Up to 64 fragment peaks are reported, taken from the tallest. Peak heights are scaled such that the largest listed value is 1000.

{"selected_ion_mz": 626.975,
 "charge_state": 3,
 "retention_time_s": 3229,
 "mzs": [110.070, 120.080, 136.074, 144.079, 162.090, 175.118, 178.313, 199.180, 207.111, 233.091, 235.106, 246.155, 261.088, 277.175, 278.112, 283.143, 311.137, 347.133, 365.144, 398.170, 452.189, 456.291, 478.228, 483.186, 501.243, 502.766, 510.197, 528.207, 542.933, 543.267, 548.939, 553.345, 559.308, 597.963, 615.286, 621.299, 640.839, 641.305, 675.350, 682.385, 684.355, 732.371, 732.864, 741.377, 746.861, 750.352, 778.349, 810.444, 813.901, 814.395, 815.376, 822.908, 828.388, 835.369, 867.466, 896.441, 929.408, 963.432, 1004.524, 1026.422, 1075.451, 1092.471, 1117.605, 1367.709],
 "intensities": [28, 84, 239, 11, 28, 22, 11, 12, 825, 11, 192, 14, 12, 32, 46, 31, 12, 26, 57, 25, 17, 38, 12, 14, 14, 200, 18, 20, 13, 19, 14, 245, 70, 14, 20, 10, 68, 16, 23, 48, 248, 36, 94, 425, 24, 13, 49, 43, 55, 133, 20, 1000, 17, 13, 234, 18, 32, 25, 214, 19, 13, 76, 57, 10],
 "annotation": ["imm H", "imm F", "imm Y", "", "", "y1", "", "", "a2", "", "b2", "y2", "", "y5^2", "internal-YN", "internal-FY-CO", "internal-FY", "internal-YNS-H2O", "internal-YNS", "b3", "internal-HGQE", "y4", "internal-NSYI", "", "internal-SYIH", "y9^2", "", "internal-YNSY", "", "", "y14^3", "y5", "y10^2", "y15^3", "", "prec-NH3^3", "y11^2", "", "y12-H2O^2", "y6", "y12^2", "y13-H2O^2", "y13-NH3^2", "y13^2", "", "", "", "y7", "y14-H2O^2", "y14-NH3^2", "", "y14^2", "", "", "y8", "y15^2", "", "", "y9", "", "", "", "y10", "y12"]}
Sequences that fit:
1. SFYNSYIHGQEPPLAR | 99%
Matched intensity: 91% | Bonds covered: 14 of 15 | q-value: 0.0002 | Neutral mass: 1877.903 Da

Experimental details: Species in the dataset: Yarrowia lipolytica and Rhodotorula toruloides. Sample details: strain: IFO0880; material: cells; method: label-free data-dependent acquisition, Orbitrap Fusion Lumos. Proteolytic enzyme: trypsin. Which fragmentation method? HCD.